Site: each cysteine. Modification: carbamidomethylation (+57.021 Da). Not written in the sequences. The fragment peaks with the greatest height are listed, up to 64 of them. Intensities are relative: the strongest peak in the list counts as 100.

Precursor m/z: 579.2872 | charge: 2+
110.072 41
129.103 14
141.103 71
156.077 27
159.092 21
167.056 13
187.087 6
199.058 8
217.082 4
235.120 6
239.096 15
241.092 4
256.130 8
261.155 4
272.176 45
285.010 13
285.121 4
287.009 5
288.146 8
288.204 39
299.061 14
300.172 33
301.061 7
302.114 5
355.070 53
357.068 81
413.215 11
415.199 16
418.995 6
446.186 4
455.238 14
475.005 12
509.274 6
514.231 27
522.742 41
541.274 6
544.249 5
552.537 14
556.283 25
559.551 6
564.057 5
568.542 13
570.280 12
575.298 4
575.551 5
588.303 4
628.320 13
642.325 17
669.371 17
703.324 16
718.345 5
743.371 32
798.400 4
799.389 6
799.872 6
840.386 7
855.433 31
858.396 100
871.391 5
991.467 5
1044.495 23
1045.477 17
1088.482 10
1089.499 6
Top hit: IWDTTQKEH [confident]
Modifications: none
Share of listed intensity explained: 43%
Cleavages seen: 8 of 8
From protein: WD repeat-containing protein 1 (WDR1, O75083)
Taxon: Homo sapiens
Assigned peaks:
110.072 41 imm H
129.103 14 ?
141.103 71 ?
156.077 27 y1
159.092 21 imm W
167.056 13 ?
187.087 6 ?
199.058 8 ?
217.082 4 int(DT)
235.120 6 ?
239.096 15 ?
241.092 4 ?
256.130 8 ?
261.155 4 ?
272.176 45 a2
285.010 13 ?
285.121 4 y2
287.009 5 ?
288.146 8 ?
288.204 39 ?
299.061 14 ?
300.172 33 b2
301.061 7 ?
302.114 5 int(WD)
355.070 53 ?
357.068 81 ?
413.215 11 y3
415.199 16 b3
418.995 6 ?
446.186 4 ?
455.238 14 ?
475.005 12 ?
509.274 6 ?
514.231 27 y8-NH3^2
522.742 41 y8^2
541.274 6 y4
544.249 5 ?
552.537 14 ?
556.283 25 ?
559.551 6 ?
564.057 5 ?
568.542 13 ?
570.280 12 precursor-H2O^2
575.298 4 ?
575.551 5 ?
588.303 4 ?
628.320 13 ?
642.325 17 y5
669.371 17 ?
703.324 16 ?
718.345 5 ?
743.371 32 y6
798.400 4 ?
799.389 6 ?
799.872 6 ?
840.386 7 y7-H2O
855.433 31 b7-H2O
858.396 100 y7
871.391 5 ?
991.467 5 ?
1044.495 23 ?
1045.477 17 ?
1088.482 10 ?
1089.499 6 ?

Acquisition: Organism: Homo sapiens. The technique used to fragment the peptides was HCD.